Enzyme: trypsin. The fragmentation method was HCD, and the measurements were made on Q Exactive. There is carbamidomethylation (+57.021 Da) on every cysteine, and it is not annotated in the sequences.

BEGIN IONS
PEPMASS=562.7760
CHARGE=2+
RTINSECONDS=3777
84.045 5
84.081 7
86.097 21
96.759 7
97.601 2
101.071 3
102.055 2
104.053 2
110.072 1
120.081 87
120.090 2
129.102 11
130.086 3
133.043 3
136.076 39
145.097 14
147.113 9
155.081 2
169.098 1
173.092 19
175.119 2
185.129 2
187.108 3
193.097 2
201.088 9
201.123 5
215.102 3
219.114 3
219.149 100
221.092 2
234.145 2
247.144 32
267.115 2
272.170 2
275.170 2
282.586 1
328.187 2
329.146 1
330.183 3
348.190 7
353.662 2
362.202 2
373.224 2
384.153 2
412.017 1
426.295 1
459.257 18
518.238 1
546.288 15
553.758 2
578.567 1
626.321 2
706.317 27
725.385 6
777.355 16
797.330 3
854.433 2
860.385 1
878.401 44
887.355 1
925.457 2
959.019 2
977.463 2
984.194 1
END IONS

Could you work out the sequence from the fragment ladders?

The 2+ precursor ion, m/z 562.7760, has neutral mass 1123.537 Da.

y ions in order from the C-terminus, measured from water plus a proton (19.018):
y1 147.113: +128.095 = K
y? 275.170: +128.057 = maybe Q, or A + G; order not shown
y? 362.202: +87.032 = S
y? 459.257: +97.055 = P
y? 546.288: +87.031 = S
y? 706.317: +160.029 = C(+57.02)
y? 777.355: +71.038 = A
y? 878.401: +101.046 = T
y? 977.463: +99.062 = V
Step from the last y ion to MH+: 147.08 = F

b ladder, starting at 1.007 for a proton, read from the N-terminus:
b2 247.144: +246.137 = maybe F + V; order not shown
b3 348.190: +101.046 = T

Putting the steps together: FVTACSPS[gap 128.057]K. This is not a full sequence.

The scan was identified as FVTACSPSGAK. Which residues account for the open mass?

GA accounts for the 128.057 gap (calc. 128.059).
Total: 1123.533 Da calculated, 1123.537 Da from the precursor.

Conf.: 0.99
Fragment annotation: imm K-NH3 84.081, imm F 120.081, y1-H2O 129.102, y1-NH3 130.086, imm C(cam) 133.043, int. TA-CO 145.097, y1 147.113, int. TA-H2O 155.081, int. TA 173.092, y2-NH3 201.123, a2 219.149, b2 247.144, y3 275.170, int. SPSG 329.146, b3-H2O 330.183, b3 348.190, y7(2+) 353.662, y4 362.202, y5 459.257, y6 546.288, y7 706.317, y8 777.355, y9-H2O 860.385, y9 878.401, y10 977.463